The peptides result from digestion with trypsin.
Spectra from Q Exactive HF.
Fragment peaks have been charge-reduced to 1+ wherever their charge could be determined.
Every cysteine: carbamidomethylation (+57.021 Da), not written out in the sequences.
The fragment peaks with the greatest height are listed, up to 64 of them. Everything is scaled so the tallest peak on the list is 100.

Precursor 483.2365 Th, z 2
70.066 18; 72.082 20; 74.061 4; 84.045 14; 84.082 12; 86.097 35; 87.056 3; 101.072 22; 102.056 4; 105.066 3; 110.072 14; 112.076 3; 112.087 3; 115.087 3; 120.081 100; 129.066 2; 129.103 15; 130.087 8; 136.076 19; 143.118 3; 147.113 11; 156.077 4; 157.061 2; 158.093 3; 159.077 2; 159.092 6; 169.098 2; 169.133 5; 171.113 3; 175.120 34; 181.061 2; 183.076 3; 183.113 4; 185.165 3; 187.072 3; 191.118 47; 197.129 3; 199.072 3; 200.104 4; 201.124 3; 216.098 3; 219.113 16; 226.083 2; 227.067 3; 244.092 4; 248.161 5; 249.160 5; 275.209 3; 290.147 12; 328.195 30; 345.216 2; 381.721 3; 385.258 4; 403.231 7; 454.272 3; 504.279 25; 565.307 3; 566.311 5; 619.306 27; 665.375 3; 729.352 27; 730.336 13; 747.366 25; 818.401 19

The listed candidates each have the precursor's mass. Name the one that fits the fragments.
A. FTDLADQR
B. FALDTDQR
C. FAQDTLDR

C = FAQDTLDR. b and y ion matches: 2 for A, 4 for B and 8 for C.

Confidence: 99%
Interpreted peaks: 120.081 (imm. F), 191.118 (a2), 86.097 (imm. L/I), 175.120 (y1), 619.306 (y5), 729.352 (y6-18), 504.279 (y4), 747.366 (y6), 101.072 (imm. Q), 818.401 (y7), 219.113 (b2), 84.045 (imm. Q-17), 730.336 (y6-17), 290.147 (y2), 403.231 (y3), 200.104 (AQ internal), 74.061 (imm. T), 244.092 (QD internal), 112.087 (imm. R-17), 158.093 (y1-17), 216.098 (QD-28 internal)